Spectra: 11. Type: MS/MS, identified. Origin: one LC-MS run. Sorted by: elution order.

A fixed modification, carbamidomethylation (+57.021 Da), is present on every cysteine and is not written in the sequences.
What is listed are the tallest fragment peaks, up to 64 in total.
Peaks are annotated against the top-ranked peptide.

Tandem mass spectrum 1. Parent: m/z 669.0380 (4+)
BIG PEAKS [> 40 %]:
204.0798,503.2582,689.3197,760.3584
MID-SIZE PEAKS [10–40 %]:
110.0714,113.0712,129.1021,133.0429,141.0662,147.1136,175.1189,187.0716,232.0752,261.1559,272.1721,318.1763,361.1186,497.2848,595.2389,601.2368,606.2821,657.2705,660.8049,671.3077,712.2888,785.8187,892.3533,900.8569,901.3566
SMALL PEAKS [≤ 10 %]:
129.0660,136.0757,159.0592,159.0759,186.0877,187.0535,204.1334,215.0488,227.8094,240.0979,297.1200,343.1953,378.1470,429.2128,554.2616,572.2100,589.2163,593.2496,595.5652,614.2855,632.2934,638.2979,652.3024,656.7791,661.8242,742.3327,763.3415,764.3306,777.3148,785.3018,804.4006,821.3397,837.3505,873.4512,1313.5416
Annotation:
- 147.11: y(1)
- 204.13: y(2)
- 261.16: y(3)
- 318.18: y(4)
- 503.26: y(6)
- 632.29: y(7)
- 689.32: y(8)
- 760.36: y(9)
- 873.45: y(10)
- 232.08: b(2)
- 361.12: b(3)
- 900.86: b(16)(2+)
- 129.10: y(1)-H2O
- 429.21: y(5)-NH3
- 614.29: y(7)-H2O
- 671.31: y(8)-H2O
- 892.35: b(16)-NH3(2+)
- 133.04: a(1)
- 204.08: a(2)
- 129.07: int(GA)
- 141.07: int(AS-H2O)
- 159.08: int(AS)
- 186.09: int(QG)
- 187.07: int(GE)
- 110.07: imm H
- 901.36: b(16)(2+)+i
Candidate: CAEQGASDKQHQGQCDLAGEGQGGGK - 90%

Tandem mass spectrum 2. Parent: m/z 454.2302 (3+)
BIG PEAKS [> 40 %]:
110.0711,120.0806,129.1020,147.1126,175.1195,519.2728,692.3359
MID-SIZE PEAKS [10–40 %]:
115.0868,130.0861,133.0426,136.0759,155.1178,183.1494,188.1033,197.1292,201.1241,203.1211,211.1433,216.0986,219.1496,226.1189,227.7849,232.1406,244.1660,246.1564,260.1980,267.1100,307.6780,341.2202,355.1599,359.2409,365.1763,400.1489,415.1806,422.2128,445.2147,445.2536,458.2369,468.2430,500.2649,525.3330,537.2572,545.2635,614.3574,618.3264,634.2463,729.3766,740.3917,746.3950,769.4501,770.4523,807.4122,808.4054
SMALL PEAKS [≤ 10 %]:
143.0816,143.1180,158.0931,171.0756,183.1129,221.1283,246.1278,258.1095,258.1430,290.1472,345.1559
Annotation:
- 147.11: y(1)
- 260.20: y(2)
- 614.36: y(5)
- 307.68: y(5)(2+)
- 634.25: b(5)
- 129.10: y(1)-H2O
- 130.09: y(1)-NH3
- 500.26: y(4)-NH3
- 133.04: imm C(cam)
Candidate: TCKEDLPQELK - 90%

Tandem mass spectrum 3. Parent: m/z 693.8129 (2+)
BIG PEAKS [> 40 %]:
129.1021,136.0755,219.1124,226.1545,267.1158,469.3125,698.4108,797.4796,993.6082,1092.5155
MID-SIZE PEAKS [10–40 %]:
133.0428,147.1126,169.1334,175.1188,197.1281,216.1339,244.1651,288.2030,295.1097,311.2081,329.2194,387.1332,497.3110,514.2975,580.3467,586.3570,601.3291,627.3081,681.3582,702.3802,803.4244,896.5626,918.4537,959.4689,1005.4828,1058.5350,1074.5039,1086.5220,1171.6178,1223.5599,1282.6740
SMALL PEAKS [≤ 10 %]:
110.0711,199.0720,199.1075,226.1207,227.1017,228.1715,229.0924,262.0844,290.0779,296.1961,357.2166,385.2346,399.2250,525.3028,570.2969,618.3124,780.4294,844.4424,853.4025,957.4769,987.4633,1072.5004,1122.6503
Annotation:
- 175.12: y(1)
- 288.20: y(2)
- 514.30: y(4)
- 601.33: y(5)
- 702.38: y(6)
- 803.42: y(7)
- 918.45: y(8)
- 1005.48: y(9)
- 1092.52: y(10)
- 1223.56: y(11)
- 295.11: b(2)
- 1074.50: y(10)-H2O
- 267.12: a(2)
- 136.08: imm Y
Candidate: YMSSDTTSPELR - 99%
Further peaks fit a co-eluting peptide: VKELNNVCEPVVTQPKPK (3+, m/z 693.71): y(1) 147.11, b(2) 228.17, y(2) 244.17, y(4) 469.31, b(8) 957.48, y(9) 993.61, b(9) 1086.52, y(10) 1122.65, y(11) 1282.67

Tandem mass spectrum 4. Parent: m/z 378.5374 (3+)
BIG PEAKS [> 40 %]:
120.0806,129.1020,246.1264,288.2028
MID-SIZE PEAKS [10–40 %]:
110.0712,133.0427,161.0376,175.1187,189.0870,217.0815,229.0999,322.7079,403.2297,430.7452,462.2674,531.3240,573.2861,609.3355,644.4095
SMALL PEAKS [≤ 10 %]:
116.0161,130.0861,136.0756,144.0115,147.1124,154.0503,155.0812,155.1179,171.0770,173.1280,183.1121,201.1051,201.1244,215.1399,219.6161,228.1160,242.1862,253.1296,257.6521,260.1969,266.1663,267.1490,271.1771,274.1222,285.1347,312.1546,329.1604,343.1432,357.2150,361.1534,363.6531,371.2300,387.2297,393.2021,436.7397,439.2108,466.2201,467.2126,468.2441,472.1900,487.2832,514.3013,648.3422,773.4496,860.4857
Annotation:
- 175.12: y(1)
- 288.20: y(2)
- 403.23: y(3)
- 531.32: y(4)
- 266.17: y(4)(2+)
- 644.41: y(5)
- 322.71: y(5)(2+)
- 773.45: y(6)
- 387.23: y(6)(2+)
- 860.49: y(7)
- 430.75: y(7)(2+)
- 487.28: y(8)(2+)
- 274.12: b(2)
- 361.15: b(3)
- 271.18: y(2)-NH3
- 514.30: y(4)-NH3
- 257.65: y(4)-NH3(2+)
- 343.14: b(3)-H2O
- 472.19: b(4)-H2O
- 133.04: a(1)
- 246.13: a(2)
- 173.13: int(IS-CO)
- 183.11: int(IS-H2O)
- 189.09: int(SE-CO)
- 201.12: int(IS)
- 217.08: int(SE)
- 242.19: int(LK)
- 357.22: int(LKD)
- 371.23: int(ELK)
Candidate: CISELKDIR - 99%

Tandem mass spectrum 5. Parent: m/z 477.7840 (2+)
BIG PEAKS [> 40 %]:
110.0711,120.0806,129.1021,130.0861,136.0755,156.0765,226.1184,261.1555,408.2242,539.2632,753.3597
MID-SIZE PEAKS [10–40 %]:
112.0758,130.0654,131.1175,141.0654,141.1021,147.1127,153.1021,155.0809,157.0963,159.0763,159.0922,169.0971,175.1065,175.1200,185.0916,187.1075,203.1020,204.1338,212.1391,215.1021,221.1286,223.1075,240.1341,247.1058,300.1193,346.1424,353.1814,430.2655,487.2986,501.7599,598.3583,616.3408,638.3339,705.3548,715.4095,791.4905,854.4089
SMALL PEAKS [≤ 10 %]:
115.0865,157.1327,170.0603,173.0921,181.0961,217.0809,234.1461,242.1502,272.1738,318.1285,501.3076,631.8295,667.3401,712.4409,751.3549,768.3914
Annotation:
- 147.11: y(1)
- 430.27: y(4)
- 501.31: y(5)
- 598.36: y(6)
- 173.09: b(2)
- 129.10: y(1)-H2O
- 130.09: y(1)-NH3
- 242.15: y(5)-H2O(2+)
- 155.08: b(2)-H2O
- 226.12: b(3)-H2O
Candidate: ATALPAPSVK - 99%
Further peaks fit a co-eluting peptide: TTDVMFGGK (2+, m/z 478.23): b(2) 203.10, y(2) 204.13, y(3) 261.16, b(3) 318.13, y(4) 408.22, y(5) 539.26, y(6) 638.33, y(7) 753.36, y(8) 854.41

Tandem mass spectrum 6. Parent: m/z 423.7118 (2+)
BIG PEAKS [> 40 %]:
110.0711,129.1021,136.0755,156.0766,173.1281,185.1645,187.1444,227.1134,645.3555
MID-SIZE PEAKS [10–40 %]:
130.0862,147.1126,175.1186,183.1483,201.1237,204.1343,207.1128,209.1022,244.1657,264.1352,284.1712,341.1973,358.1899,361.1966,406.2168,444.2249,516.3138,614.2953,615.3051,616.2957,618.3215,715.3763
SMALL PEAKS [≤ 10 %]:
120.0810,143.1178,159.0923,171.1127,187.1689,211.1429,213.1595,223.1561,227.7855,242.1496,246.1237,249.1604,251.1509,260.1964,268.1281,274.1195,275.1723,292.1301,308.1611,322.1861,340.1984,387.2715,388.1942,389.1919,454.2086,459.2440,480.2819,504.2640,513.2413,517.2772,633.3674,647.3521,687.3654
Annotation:
- 147.11: y(1)
- 244.17: y(2)
- 517.28: y(4)
- 618.32: y(5)
- 715.38: y(6)
- 358.19: y(6)(2+)
- 129.10: y(1)-H2O
- 130.09: y(1)-NH3
- 159.09: imm W
Candidate: MPTSWPK - 90%

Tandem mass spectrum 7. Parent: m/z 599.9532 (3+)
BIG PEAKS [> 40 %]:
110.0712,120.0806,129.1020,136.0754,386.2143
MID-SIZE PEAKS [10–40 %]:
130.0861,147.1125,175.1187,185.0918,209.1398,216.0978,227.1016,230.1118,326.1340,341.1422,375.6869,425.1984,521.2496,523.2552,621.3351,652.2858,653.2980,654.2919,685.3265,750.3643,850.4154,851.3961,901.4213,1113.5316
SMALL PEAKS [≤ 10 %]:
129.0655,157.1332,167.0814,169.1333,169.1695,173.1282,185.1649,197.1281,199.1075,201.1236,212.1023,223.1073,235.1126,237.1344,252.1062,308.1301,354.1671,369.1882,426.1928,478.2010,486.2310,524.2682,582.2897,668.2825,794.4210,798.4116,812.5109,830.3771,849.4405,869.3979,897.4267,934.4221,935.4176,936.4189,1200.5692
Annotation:
- 147.11: y(1)
- 425.20: y(3)
- 524.27: y(4)
- 750.36: y(6)
- 375.69: y(6)(2+)
- 897.43: y(7)
- 830.38: b(7)
- 901.42: b(8)
- 129.10: y(1)-H2O
- 130.09: y(1)-NH3
- 120.08: b(2)-H2O(2+)
- 136.08: imm Y
Candidate: KQLGCQDAFPEVYDK - 90%

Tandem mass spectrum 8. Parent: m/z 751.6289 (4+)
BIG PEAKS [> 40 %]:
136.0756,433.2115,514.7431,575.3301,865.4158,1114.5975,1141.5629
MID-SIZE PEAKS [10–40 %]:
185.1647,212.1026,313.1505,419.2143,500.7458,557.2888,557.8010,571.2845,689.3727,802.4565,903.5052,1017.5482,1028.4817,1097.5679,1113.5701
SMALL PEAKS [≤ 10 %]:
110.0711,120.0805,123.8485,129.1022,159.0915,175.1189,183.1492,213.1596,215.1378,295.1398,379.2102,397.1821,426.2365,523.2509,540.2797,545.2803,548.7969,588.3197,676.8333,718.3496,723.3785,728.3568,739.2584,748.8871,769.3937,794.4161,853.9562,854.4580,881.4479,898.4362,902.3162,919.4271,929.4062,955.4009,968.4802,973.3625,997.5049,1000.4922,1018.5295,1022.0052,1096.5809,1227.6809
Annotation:
- 175.12: y(1)
- 769.39: y(7)
- 898.44: y(8)
- 997.50: y(9)
- 1096.58: y(10)
- 748.89: y(14)(2+)
- 853.96: y(16)(2+)
- 955.40: b(9)
- 540.28: y(10)-NH3(2+)
- 110.07: imm H
- 854.46: y(16)(2+)+i
Candidate: GHLNSTNCAITQPLTGELVVEHSDAAIR - 90%
Further peaks fit a co-eluting peptide: VIEDRDHYIPNTLNPVFGR (3+, m/z 752.39): b(2) 213.16, y(3) 379.21, y(5) 575.33, y(6) 689.37, b(6) 728.36, y(7) 802.46, b(7) 865.42, y(8) 903.51, y(9) 1017.55, b(8) 1028.48, y(10) 1114.60, b(9) 1141.56, y(11) 1227.68

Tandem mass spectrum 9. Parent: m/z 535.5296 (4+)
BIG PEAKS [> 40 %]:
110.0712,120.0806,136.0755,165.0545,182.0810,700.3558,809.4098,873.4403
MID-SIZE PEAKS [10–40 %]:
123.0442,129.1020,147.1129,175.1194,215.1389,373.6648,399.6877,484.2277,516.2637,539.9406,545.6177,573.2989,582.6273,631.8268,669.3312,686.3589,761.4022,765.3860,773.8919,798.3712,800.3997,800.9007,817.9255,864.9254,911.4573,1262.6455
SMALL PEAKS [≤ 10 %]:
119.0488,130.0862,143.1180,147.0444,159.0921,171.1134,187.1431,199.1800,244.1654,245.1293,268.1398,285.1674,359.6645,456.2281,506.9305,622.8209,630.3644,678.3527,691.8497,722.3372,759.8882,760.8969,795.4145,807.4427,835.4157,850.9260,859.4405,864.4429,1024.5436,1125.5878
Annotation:
- 182.08: y(1)
- 285.17: b(2)
- 669.33: b(6)
- 798.37: b(7)
- 399.69: b(7)(2+)
- 911.46: b(8)
- 456.23: b(8)(2+)
- 1024.54: b(9)
- 1125.59: b(10)
- 1262.65: b(11)
- 631.83: b(11)(2+)
- 700.36: b(12)(2+)
- 773.89: b(13)(2+)
- 516.26: b(13)(3+)
- 809.41: b(14)(2+)
- 539.94: b(14)(3+)
- 873.44: b(15)(2+)
- 582.63: b(15)(3+)
- 268.14: b(2)-NH3
- 622.82: b(11)-H2O(2+)
- 691.85: b(12)-NH3(2+)
- 765.39: b(13)-NH3(2+)
- 800.90: b(14)-NH3(2+)
- 864.44: b(15)-H2O(2+)
- 864.93: b(15)-NH3(2+)
- 187.14: int(LT-CO)
- 215.14: int(LT)
- 484.23: int(HFAQ)
- 110.07: imm H
- 120.08: imm F
- 136.08: imm Y
Candidate: QRPSAEELLTHHFAQLVY - 99%

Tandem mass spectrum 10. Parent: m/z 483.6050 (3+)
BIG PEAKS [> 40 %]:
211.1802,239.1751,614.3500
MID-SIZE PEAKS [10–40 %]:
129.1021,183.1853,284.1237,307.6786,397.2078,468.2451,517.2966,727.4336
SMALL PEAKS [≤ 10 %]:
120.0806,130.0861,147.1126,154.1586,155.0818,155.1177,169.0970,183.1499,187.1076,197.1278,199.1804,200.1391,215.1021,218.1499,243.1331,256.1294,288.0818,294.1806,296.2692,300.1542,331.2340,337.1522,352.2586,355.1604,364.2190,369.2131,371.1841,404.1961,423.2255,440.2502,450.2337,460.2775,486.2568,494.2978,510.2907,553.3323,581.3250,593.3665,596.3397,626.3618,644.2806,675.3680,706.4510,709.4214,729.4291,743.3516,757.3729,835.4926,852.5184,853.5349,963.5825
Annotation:
- 147.11: y(1)
- 294.18: y(2)
- 494.30: y(4)
- 593.37: y(5)
- 706.45: y(6)
- 835.49: y(7)
- 963.58: y(8)
- 675.37: y(12)(2+)
- 215.10: b(2)
- 743.35: b(7)
- 129.10: y(1)-H2O
- 130.09: y(1)-NH3
- 187.11: a(2)
- 120.08: imm F
Candidate: VDDGVKEIVSIFK - 90%

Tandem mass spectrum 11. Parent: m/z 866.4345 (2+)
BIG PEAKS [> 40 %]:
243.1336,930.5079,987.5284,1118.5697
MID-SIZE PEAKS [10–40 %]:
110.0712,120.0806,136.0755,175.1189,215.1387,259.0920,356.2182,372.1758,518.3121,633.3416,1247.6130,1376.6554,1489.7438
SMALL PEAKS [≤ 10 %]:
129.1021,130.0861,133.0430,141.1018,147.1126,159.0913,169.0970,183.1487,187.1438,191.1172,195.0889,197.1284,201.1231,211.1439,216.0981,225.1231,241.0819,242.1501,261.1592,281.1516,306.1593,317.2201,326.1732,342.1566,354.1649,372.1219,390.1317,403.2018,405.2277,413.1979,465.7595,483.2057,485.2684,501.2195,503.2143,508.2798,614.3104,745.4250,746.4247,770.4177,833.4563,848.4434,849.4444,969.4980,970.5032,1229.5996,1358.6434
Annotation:
- 175.12: y(1)
- 306.16: y(2)
- 405.23: y(3)
- 518.31: y(4)
- 633.34: y(5)
- 746.42: y(6)
- 833.46: y(7)
- 930.51: y(8)
- 465.76: y(8)(2+)
- 987.53: y(9)
- 1118.57: y(10)
- 1247.61: y(11)
- 1376.66: y(12)
- 1489.74: y(13)
- 243.13: b(2)
- 356.22: b(3)
- 970.50: y(9)-NH3
- 1229.60: y(11)-H2O
- 1358.64: y(12)-H2O
- 225.12: b(2)-H2O
- 215.14: a(2)
- 201.12: int(SL)
- 241.08: int(EE-H2O)
- 259.09: int(EE)
- 354.16: int(ELE-H2O)
- 372.12: int(EEM-H2O)
- 372.18: int(ELE)
- 390.13: int(EEM)
- 501.22: int(ELEE)
- 503.21: int(LEEM)
Candidate: IELEEMGPSLDLVMR - 99%

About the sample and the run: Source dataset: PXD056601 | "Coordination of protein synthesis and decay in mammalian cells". Biological source: Mus musculus. FASP digestion (TCEP reduction, iodoacetamide alkylation, trypsin/LysC), C18 StageTip desalting; nanoLC on 50 cm C18 column, 150 min gradient, Orbitrap Exploris 480, data-dependent HCD acquisition, label-free quantification. Cleavage enzyme: trypsin. Fragmentation by HCD; spectra measured on Orbitrap Exploris 480.